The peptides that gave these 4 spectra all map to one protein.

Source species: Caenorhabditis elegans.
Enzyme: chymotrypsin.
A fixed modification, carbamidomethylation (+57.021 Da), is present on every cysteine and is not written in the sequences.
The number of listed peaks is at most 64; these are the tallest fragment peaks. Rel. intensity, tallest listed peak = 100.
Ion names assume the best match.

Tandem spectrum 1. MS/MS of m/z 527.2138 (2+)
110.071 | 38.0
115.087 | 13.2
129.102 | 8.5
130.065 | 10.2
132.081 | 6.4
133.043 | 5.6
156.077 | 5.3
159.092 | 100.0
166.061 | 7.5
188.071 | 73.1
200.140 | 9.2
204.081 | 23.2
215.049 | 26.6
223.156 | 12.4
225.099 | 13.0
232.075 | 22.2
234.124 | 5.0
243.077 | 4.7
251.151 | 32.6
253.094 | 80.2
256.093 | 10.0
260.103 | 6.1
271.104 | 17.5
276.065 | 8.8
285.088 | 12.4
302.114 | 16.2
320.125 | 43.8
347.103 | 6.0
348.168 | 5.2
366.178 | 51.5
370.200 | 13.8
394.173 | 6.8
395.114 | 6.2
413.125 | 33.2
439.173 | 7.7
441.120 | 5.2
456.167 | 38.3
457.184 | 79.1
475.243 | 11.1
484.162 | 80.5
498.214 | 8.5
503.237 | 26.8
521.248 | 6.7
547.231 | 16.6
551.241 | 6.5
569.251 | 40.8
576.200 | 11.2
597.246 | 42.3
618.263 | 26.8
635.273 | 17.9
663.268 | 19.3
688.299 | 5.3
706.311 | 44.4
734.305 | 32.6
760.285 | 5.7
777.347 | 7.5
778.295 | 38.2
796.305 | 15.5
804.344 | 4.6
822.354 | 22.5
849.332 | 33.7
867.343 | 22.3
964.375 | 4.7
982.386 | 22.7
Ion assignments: [(320.125, "y2"), (457.184, "y3"), (822.354, "y6"), (982.386, "y7"), (232.075, "b2"), (347.103, "b3"), (484.162, "b4"), (597.246, "b5"), (734.305, "b6"), (849.332, "b7"), (302.114, "y2-H2O"), (439.173, "y3-H2O"), (804.344, "y6-H2O"), (964.375, "y7-H2O"), (204.081, "a2"), (456.167, "a4"), (569.251, "a5"), (706.311, "a6"), (223.156, "internal HI-CO"), (225.099, "internal DH-CO"), (251.151, "internal HI"), (253.094, "internal DH"), (276.065, "internal CD"), (366.178, "internal DHI"), (413.125, "internal CDH"), (503.237, "internal DHIH"), (110.071, "Imm-H"), (133.043, "Imm-C(cam)"), (159.092, "Imm-W")]
ID: ACDHIHDW, near certain, 99%

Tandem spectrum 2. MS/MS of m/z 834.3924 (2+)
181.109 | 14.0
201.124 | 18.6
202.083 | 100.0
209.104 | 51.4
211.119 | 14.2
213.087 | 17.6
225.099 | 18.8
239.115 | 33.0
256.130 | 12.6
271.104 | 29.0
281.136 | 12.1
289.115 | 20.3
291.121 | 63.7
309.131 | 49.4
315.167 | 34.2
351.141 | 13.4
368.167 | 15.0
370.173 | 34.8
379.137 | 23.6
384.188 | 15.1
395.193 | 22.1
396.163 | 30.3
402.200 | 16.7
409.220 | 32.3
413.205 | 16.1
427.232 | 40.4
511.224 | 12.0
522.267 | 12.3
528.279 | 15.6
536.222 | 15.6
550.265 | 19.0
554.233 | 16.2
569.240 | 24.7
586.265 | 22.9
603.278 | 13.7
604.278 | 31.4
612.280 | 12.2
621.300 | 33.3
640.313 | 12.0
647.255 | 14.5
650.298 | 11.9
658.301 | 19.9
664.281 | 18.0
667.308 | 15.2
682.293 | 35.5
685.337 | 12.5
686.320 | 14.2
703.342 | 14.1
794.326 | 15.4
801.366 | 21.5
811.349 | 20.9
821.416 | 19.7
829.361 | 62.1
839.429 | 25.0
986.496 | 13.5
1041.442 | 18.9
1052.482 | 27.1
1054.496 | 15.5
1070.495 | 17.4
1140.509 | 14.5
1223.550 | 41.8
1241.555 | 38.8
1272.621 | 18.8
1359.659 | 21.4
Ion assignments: [(427.232, "y4"), (528.279, "y5"), (839.429, "y8"), (986.496, "y9"), (1272.621, "y12"), (1359.659, "y13"), (309.131, "b3"), (396.163, "b4"), (554.233, "b6"), (682.293, "b7"), (829.361, "b8"), (1041.442, "b10"), (1140.509, "b11"), (1241.555, "b12"), (201.124, "y2-H2O"), (409.220, "y4-H2O"), (821.416, "y8-H2O"), (291.121, "b3-H2O"), (379.137, "b4-NH3"), (536.222, "b6-H2O"), (664.281, "b7-H2O"), (811.349, "b8-H2O"), (1223.550, "b12-H2O"), (612.280, "b12-H2O^2"), (281.136, "a3"), (368.167, "a4"), (801.366, "a8"), (181.109, "internal HA-CO"), (209.104, "internal HA"), (211.119, "internal TH-CO"), (213.087, "internal PD"), (225.099, "internal HS"), (239.115, "internal TH"), (413.205, "internal PDVT"), (550.265, "internal PDVTH"), (621.300, "internal PDVTHA")]
ID: GNHSGTQFPDVTHATV, near certain, 99%

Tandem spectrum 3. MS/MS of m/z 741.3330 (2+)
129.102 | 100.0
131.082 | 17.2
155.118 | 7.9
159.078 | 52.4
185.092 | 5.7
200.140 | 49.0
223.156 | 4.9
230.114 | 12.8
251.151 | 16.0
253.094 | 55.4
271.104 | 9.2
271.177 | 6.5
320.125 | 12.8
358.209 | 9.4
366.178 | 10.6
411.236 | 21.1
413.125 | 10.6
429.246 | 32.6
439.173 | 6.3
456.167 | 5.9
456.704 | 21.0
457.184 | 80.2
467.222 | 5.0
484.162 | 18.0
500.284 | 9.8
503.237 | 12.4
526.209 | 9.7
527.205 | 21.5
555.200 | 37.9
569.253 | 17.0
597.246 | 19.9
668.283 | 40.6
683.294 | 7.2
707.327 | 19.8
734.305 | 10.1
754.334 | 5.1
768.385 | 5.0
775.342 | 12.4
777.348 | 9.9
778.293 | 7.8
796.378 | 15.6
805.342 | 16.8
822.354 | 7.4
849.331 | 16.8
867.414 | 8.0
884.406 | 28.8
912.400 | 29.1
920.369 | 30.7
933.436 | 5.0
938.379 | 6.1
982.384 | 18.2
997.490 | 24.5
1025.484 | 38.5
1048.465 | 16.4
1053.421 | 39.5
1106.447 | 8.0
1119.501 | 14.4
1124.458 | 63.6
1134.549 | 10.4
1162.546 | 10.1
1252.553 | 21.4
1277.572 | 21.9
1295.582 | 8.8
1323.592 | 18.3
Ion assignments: [(320.125, "y2"), (457.184, "y3"), (707.327, "y5"), (822.354, "y6"), (982.384, "y7"), (1053.421, "y8"), (1124.458, "y9"), (1252.553, "y10"), (1323.592, "y11"), (159.078, "b2"), (230.114, "b3"), (358.209, "b4"), (429.246, "b5"), (500.284, "b6"), (775.342, "b8"), (912.400, "b9"), (456.704, "b9^2"), (1025.484, "b10"), (1162.546, "b11"), (1277.572, "b12"), (439.173, "y3-H2O"), (1106.447, "y9-H2O"), (411.236, "b5-H2O"), (131.082, "a2"), (884.406, "a9"), (997.490, "a10"), (1134.549, "a11"), (200.140, "internal AK"), (223.156, "internal HI-CO"), (251.151, "internal HI"), (253.094, "internal DH"), (271.177, "internal AAK"), (366.178, "internal DHI"), (413.125, "internal CDH"), (484.162, "internal ACDH"), (503.237, "internal DHIH"), (526.209, "internal CDHI")]
ID: SAAKAACDHIHDW, near certain, 99%

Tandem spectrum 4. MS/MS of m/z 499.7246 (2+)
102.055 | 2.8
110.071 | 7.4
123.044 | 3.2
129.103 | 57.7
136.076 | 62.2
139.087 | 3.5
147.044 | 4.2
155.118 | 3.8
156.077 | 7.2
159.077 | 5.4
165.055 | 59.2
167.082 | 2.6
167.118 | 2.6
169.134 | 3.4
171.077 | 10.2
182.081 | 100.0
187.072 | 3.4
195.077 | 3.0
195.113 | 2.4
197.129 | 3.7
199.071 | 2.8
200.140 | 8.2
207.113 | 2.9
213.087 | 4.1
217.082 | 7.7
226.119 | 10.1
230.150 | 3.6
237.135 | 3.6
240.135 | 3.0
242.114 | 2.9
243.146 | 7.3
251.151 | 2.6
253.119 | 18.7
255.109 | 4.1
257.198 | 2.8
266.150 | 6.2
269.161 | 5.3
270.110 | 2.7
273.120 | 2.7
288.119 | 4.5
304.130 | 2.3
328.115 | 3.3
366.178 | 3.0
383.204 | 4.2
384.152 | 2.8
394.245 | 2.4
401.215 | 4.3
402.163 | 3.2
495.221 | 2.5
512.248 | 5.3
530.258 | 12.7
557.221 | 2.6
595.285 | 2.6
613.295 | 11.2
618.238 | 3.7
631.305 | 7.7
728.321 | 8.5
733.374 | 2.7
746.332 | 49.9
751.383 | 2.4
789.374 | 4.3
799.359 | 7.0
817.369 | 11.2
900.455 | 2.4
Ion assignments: [(182.081, "y1"), (253.119, "y2"), (243.146, "b2"), (401.215, "b4"), (530.258, "b5"), (631.305, "b6"), (746.332, "b7"), (817.369, "b8"), (226.119, "b2-NH3"), (383.204, "b4-H2O"), (512.248, "b5-H2O"), (613.295, "b6-H2O"), (728.321, "b7-H2O"), (799.359, "b8-H2O"), (789.374, "a8"), (159.077, "internal GT"), (187.072, "internal DA"), (199.071, "internal TD-H2O"), (217.082, "internal TD"), (255.109, "internal NGT-H2O"), (270.110, "internal GTE-H2O"), (273.120, "internal NGT"), (288.119, "internal GTE"), (402.163, "internal NGTE"), (102.055, "Imm-E"), (136.076, "Imm-Y")]
ID: KNGTETDAY, near certain, 99%

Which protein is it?
Malate dehydrogenase, cytoplasmic (mdh-1, Q9UAV5).

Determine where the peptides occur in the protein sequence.
GNHSGTQFPDVTHATV (186-201), KNGTETDAY (203-211), SAAKAACDHIHDW (246-258), ACDHIHDW (251-258).

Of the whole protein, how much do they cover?
They account for 38 of the protein's 336 residues (11%).